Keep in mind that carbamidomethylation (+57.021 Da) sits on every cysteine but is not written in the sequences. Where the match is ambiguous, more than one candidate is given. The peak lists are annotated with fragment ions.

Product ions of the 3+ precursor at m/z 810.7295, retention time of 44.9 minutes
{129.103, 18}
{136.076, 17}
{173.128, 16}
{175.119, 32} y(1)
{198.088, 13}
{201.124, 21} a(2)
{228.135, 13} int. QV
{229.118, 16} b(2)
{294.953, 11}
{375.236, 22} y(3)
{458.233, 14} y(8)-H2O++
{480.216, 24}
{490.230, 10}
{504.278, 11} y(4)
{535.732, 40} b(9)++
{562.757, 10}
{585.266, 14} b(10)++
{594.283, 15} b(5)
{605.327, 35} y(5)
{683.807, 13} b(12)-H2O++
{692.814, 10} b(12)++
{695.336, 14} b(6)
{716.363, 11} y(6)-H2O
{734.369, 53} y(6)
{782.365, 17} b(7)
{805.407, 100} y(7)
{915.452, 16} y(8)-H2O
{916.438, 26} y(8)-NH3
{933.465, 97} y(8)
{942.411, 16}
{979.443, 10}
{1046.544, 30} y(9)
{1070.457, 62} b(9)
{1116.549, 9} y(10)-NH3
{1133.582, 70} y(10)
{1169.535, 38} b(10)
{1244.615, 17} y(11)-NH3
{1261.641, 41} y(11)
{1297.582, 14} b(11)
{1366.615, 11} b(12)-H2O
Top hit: VELHN(deam)TSCQVQSLQAETESLR
Confidence in the match: good
Theoretical neutral mass: 2429.1493 Da
Matched intensity: 86%
Bonds covered: 15 of 20
Species: Homo sapiens

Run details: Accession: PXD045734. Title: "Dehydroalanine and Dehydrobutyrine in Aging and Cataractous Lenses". The specimen is from Homo sapiens. The sample: material: lens fiber cells; extract: urea-insoluble fraction; lens region: outer nucleus. Proteolytic enzyme: trypsin. Instrument and fragmentation method: Q Exactive, HCD.